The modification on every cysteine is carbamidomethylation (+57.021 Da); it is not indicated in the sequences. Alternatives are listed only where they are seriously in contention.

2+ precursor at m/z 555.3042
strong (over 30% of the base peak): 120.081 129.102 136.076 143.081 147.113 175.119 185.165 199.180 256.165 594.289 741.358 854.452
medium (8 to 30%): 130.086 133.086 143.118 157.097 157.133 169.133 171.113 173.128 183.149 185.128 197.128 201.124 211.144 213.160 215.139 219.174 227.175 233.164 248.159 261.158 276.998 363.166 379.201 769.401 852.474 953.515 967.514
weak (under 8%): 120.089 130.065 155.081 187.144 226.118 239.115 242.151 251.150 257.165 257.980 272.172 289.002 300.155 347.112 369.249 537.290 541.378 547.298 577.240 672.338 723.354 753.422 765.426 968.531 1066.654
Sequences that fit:
1) [Carbamyl]-VLIFSQMTK (0.99)
Mods: carbamylation on the N-terminus | Monoisotopic mass: 1108.5951 Da | Explained intensity: 48% | Bond coverage: 7 of 8 | Neutral mass: 1108.594 Da
Peak assignments:
Imm-F 120.081
y6 741.358
b1 143.081
b2 256.165
y1-H2O 129.102
y5 594.289
y1 147.113
int(LI-CO) 199.180
int(IF-CO) 233.164
y1-NH3 130.086
y3 379.201
int(LI) 227.175
y2 248.159
int(IF) 261.158
int(FSQ) 363.166
y6-H2O 723.354
b3 369.249

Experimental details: Organism: Homo sapiens. Enzyme used for proteolysis: trypsin. Fragmentation mode: HCD.